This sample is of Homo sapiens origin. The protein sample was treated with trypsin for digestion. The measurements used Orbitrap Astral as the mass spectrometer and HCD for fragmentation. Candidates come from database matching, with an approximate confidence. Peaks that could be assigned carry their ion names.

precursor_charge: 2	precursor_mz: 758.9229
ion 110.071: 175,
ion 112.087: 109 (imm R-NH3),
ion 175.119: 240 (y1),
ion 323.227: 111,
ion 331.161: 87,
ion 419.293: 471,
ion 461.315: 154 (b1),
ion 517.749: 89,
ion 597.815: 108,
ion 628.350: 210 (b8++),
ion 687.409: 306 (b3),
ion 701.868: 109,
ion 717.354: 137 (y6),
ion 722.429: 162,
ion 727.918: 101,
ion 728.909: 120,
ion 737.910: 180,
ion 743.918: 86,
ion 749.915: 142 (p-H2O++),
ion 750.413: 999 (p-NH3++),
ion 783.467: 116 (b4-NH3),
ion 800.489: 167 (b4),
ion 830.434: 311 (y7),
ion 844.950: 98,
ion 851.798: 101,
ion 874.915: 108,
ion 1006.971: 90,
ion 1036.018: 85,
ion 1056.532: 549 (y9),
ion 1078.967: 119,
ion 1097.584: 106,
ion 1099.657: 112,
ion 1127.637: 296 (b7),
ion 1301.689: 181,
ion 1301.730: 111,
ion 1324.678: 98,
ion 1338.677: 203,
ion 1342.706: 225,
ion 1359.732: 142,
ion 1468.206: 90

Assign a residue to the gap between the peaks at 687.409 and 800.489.
The gap comes to 113.080. The residue that fits is leucine or isoleucine (L/I), residue mass 113.084.

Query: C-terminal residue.
Arginine (R)

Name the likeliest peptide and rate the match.
(+304.21)-RPEIPTEQSR, probability 0.99